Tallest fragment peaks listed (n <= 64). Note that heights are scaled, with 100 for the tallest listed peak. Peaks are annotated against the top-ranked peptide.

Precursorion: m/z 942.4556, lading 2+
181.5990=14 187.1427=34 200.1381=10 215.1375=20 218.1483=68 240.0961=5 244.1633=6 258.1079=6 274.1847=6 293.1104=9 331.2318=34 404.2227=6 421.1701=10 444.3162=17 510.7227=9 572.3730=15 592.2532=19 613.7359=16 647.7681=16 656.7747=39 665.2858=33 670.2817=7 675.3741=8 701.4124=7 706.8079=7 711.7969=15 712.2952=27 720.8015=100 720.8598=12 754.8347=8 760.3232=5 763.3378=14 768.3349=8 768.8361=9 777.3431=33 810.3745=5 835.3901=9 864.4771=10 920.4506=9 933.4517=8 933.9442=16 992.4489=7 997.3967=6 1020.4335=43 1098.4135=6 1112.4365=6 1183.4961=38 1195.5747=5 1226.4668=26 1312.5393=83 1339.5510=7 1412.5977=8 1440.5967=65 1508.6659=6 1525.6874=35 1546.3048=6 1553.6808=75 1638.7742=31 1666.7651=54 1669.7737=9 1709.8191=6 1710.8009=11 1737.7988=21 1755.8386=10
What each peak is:
187.14 → a2
200.14 → y2-H2O
215.14 → b2
218.15 → y2
240.10 → internal-QE-H2O
258.11 → internal-QE
293.11 → internal-EY
331.23 → y3
421.17 → internal-QEY
444.32 → y4
510.72 → b8^2+
572.37 → y5
592.25 → b9^2+
647.77 → b10-H2O^2+
656.77 → b10^2+
701.41 → y6
711.80 → b11-H2O^2+
712.30 → b11-NH3^2+
720.80 → b11^2+
720.86 → y11^2+
763.34 → b6
768.33 → b12-H2O^2+
768.84 → b12-NH3^2+
777.34 → b12^2+
835.39 → y13^2+
864.48 → y7
933.45 → prec-H2O^2+
933.94 → prec-NH3^2+
1020.43 → b8
1183.50 → b9
1312.54 → b10
1412.60 → a11
1440.60 → b11
1525.69 → a12
1553.68 → b12
1638.77 → a13
1666.77 → b13
1669.77 → y13
1737.80 → b14
Best match: TLNDM[Dioxidation]RQEYEQLIAK (confidence 0.90)
Chemical formula: C79H130N22O29S
Calculated monoisotopic mass: 1882.9095 Da
Mass error: -6.8 ppm
Explained intensity: 82%
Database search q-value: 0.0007
From protein: Keratin, type I cytoskeletal 9 (KRT9, P35527)
Location: 322-336
Residues whose order the peaks leave open: T1-L2, N3-D4, M5-R6, Q7-E8

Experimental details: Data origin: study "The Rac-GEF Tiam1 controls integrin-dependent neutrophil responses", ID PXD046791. Origin (species): Mus musculus. The sample: material: neutrophils; treatment: fMLP; bait GST-Rac1-G15A; extract: GST-Rac1-G15A pull-down, high-pH reversed-phase fractions. The peptides result from digestion with trypsin. The instrument was Orbitrap Fusion Lumos, and the fragmentation method was HCD.